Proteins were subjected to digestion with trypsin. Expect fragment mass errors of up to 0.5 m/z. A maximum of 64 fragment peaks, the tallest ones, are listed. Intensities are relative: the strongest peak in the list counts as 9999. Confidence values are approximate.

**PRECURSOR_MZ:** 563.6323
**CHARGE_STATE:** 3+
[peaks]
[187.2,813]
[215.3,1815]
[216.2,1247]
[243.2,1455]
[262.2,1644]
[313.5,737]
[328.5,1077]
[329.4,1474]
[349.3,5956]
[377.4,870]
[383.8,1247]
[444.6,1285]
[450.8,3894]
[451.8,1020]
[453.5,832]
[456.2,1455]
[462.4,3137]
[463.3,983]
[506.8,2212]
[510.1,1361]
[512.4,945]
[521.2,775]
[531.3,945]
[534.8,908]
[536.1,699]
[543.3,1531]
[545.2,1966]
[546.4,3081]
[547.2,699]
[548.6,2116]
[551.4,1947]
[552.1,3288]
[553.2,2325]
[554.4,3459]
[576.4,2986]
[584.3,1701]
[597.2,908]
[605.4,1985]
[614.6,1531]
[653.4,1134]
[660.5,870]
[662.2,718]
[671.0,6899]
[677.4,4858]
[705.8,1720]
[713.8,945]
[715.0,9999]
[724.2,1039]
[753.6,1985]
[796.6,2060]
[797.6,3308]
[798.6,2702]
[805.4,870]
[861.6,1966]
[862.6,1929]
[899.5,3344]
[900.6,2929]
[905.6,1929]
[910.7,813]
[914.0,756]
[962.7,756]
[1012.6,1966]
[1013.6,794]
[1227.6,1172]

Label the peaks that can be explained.
262.2 -> y2 +SR | 349.3 -> y3 +S | 462.4 -> y4 +I | 576.4 -> y5 +N | 677.4 -> y6 +T | 905.6 -> y8 +DL | 453.5 -> y8²⁺ | 510.1 -> y9²⁺ +L | 724.2 -> y14²⁺ | 243.2 -> b2 +LE | 584.3 -> b6 | 899.5 -> b9 +SLD | 1012.6 -> b10 +L | 506.8 -> b10²⁺ | 1227.6 -> b12 +TN | 614.6 -> b12²⁺ | 671.0 -> b13²⁺ +I | 653.4 -> b7-H2O | 383.8 -> b8-H2O²⁺ | 548.6 -> b11-H2O²⁺ | 605.4 -> b12-H2O²⁺ | 662.2 -> b13-H2O²⁺ | 215.3 -> a2 | 463.3 -> y4 13C | 1013.6 -> b10 13C

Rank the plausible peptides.
LEGGNLSLDLTNISSR (prob. 0.99)

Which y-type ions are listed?
y2, y3, y4, y5, y6, y8, y9 and y14.